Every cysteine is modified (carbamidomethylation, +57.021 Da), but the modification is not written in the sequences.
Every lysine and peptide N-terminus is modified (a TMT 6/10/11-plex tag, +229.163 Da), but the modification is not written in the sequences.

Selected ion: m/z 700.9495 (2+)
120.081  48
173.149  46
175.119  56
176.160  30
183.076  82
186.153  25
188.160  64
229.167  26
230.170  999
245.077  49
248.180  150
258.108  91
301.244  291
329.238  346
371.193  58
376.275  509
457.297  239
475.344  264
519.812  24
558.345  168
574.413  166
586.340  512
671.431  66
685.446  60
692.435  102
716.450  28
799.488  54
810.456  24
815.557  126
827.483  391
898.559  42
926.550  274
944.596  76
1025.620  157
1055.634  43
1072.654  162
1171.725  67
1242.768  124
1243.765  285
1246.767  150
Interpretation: VQEIQVVK
Match confidence: 99%
Other candidates: none
Modified residues: only the fixed ones
Calculated monoisotopic mass: 1399.8804 Da
Precursor error: +2.9 ppm
Intensity explained: 80%
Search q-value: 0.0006
Source protein: Large ribosomal subunit protein bL19m (MRPL19, P49406)
Taxon: Homo sapiens
Order taken from the database: I4-Q5
Fragment matches: {"230.170": "whole tag", "586.340": "b3", "376.275": "y1", "827.483": "b5", "329.238": "b1", "301.244": "a1", "926.550": "b6", "475.344": "y2", "457.297": "b2", "558.345": "a3", "574.413": "y3", "1072.654": "y7", "1025.620": "b7", "815.557": "y5", "692.435": "p-17(2+)", "258.108": "internal-QE", "944.596": "y6", "685.446": "y4-17", "371.193": "internal-QEI", "799.488": "a5", "1055.634": "y7-17", "898.559": "a6", "810.456": "b5-17"}

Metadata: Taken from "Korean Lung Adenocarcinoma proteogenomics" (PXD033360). The sample was prepared from Homo sapiens. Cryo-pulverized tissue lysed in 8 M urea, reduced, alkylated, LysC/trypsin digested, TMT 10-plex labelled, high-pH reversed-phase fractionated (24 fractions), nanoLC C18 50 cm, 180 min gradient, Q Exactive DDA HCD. Sample conditions: material: lung tissue; clinical group: never-smoker lung adenocarcinoma without EGFR or ALK alteration; extract: tryptic peptides, high-pH reversed-phase fraction, global proteome; fraction: 3. Peptides were produced with trypsin as the protease. Measured on Q Exactive (HCD).